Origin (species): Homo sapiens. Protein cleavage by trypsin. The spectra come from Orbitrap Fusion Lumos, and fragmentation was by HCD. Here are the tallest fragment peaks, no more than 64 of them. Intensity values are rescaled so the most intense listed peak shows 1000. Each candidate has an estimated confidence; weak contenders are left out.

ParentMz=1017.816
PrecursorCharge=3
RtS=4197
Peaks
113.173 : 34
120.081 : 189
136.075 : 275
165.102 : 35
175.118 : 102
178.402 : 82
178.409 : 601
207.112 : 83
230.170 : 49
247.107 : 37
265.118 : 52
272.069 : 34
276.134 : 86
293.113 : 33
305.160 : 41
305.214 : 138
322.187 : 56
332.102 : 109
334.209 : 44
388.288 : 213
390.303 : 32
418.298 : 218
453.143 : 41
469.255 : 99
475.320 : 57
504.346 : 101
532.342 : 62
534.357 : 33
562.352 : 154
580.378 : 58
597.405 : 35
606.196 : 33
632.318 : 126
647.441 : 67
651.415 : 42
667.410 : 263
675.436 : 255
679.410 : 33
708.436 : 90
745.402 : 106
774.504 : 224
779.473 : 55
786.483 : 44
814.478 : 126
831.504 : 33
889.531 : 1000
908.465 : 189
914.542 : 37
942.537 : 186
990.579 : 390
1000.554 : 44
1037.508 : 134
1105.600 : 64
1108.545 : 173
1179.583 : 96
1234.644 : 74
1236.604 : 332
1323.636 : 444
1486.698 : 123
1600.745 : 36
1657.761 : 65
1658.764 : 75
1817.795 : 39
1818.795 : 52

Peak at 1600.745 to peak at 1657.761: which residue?
A difference of 57.016 is observed; it matches glycine (G), residue mass 57.021.

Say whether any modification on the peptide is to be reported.
Yes, the peptide has a TMTpro tag on K3 and carbamidomethylation on C8.

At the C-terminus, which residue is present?
The residue is arginine (R).

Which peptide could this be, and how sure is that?
YAK[TMTpro]FQYEC[Carbamidomethyl]GNYSGAAEYLYFFR (prob. 0.99)

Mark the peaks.
120.081: Imm-F
136.075: Imm-Y
175.118: y1
207.112: a2
265.118: int YE-CO
276.134: int FQ
293.113: int YE
305.160: y2-NH3
305.214: tag ion
322.187: y2
332.102: int C[Carbamidomethyl]GN
334.209: b3^2
453.143: int YEC[Carbamidomethyl]
469.255: y3
504.346: int AK[TMTpro]
580.378: int K[TMTpro]F
632.318: y4
651.415: int AK[TMTpro]F
667.410: b3
708.436: int K[TMTpro]FQ
745.402: y5
779.473: int AK[TMTpro]FQ
786.483: a4
814.478: b4
908.465: y6
914.542: a5
942.537: b5
1037.508: y7
1105.600: b6
1108.545: y8
1179.583: y9
1234.644: b7
1236.604: y10
1323.636: y11
1486.698: y12
1600.745: y13
1657.761: y14
1658.764: y14 M+1
1817.795: y15
1818.795: y15 M+1

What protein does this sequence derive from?
Eukaryotic translation initiation factor 3 subunit E (EIF3E, P60228), residues 134 to 155.

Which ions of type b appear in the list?
b3, b4, b5, b6 and b7.